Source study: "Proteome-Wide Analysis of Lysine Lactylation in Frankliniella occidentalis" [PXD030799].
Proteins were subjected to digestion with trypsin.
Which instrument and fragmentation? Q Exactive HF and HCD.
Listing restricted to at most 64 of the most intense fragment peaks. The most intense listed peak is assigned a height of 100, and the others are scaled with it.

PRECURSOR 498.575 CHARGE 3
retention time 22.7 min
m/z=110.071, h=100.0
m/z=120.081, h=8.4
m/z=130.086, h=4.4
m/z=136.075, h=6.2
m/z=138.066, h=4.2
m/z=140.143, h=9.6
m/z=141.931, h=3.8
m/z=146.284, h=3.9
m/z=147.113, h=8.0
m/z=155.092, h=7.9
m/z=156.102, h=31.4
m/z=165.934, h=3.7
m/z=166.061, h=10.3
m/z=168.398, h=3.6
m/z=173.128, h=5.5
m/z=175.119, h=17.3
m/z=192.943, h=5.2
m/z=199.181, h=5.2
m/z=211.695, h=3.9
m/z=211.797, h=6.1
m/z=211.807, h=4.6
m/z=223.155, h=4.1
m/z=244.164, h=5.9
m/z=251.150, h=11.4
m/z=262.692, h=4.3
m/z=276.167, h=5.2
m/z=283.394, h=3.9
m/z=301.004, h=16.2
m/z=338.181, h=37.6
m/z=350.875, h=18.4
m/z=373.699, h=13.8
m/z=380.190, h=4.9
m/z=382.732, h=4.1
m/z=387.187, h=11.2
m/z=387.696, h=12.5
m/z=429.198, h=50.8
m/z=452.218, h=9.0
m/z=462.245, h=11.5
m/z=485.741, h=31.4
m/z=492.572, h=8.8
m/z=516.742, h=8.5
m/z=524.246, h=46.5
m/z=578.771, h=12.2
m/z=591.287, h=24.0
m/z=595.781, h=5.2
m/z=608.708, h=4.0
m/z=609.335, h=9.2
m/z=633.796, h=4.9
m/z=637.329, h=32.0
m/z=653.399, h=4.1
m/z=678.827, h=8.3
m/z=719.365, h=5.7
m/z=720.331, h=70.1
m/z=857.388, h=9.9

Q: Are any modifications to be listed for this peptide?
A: Yes, as follows: lactylation on K2.

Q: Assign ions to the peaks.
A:
ion	m/z
y1+	175.12
y2+	276.17
y3+	462.25
y4+	591.29
y5+	720.33
y6+	857.39
y6++	429.20
y7++	485.74
y9++	578.77
y10++	678.83
b2+	338.18
b4+	524.25
b5+	637.33
b6++	387.70
b7++	452.22
b8++	516.74
a5+	609.34
precursor-H2O+++	492.57
int IH-CO	223.16
int IH	251.15
int IHE	380.19
int K(lac)AD	387.19
Imm-H	110.07

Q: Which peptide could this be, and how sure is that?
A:
1) HK(lac)ADIHEEWTR	90%